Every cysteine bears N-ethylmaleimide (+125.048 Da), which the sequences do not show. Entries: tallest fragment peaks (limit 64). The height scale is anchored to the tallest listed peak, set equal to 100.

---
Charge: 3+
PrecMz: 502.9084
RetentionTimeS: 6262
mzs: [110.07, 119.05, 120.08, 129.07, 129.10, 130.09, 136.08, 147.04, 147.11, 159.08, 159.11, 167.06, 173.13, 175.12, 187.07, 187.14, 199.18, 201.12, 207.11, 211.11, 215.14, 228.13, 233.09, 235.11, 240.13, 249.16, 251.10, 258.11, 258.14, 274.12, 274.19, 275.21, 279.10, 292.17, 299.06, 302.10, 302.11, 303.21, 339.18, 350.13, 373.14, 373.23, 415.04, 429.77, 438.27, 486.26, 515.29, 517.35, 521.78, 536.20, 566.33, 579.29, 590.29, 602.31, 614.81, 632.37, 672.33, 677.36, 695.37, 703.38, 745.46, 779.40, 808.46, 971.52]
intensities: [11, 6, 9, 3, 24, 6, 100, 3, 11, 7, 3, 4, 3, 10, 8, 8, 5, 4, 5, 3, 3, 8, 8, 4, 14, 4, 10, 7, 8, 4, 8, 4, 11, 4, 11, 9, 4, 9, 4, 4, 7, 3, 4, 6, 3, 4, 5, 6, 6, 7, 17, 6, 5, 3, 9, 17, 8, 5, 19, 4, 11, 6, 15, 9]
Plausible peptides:
  YDADAYLEGAYKK | very strong
Explained intensity: 60%
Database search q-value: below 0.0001
From protein: Kismet, isoform C (kis, B7Z002)
Residues: 2858-2870
Protein's organism: Drosophila melanogaster
Measured neutral mass: 1505.703 Da
Order not shown by the fragments: G9-A10
Annotated peaks:
ion	m/z
internal GA	129.07
y1-H2O+	129.10
y1-NH3+	130.09
Y immonium	136.08
y1+	147.11
internal DA-CO	159.08
internal DA	187.07
internal AY-CO	207.11
internal AY	235.11
a2+	251.10
internal ADA	258.11
y2+	275.21
b2+	279.10
internal YK	292.17
internal DAD	302.10
y6-H2O++	339.18
b3+	350.13
internal DADA	373.14
y3+	438.27
y8++	486.26
y9++	521.78
b5+	536.20
y5+	566.33
y10++	579.29
y11++	614.81
y12++	672.33
y6-H2O+	677.36
y6+	695.37
y7+	808.46
y8+	971.52

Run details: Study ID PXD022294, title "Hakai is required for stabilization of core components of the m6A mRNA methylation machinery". organism=Drosophila melanogaster. Digested with trypsin. These are HCD spectra acquired on Q Exactive Plus.